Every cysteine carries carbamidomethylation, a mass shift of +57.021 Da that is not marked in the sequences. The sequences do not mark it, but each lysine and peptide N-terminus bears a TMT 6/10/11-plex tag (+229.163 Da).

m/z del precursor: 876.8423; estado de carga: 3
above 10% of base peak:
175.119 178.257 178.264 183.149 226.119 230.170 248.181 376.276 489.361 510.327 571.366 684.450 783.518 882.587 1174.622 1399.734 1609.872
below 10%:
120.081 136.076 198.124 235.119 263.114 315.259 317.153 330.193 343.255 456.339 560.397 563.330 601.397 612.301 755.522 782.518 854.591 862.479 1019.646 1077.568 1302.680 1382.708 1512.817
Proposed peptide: LLDLVVHPIPQPSQGLEFIQR
Conf.: 99%
Also possible: none
Mods: only the fixed ones
Monoisotopic mass: 2627.5002 Da
Bonds covered: 15 of 20
From protein: AT hook containing transcription factor 1 (Ahctf1, A0A8C2MCJ9)
Protein positions: 1117-1137
Precursor neutral mass: 2627.505 Da
Matched peaks: 120.081 -> immonium F, 175.119 -> y1, 198.124 -> internal PQ-CO, 226.119 -> internal PQ, 230.170 -> cleaved tag, 235.119 -> internal HP, 315.259 -> a1, 343.255 -> b1, 456.339 -> b2, 510.327 -> b7++, 563.330 -> y4, 571.366 -> b3, 612.301 -> internal PSQGLE, 684.450 -> b4, 755.522 -> a5, 783.518 -> b5, 854.591 -> a6, 862.479 -> y7, 882.587 -> b6, 1019.646 -> b7, 1077.568 -> y9, 1174.622 -> y10, 1302.680 -> y11, 1382.708 -> y12-NH3, 1399.734 -> y12, 1512.817 -> y13, 1609.872 -> y14

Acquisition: Organism: Cricetulus griseus. Conditions of this sample: tmt channels: CHO-K1-IgG cells, CHL-YN-IgG cells, lung tissue (triplicates); fraction: 24. The proteins had been digested by trypsin. MS instrument: Orbitrap Fusion Lumos | fragmentation: HCD.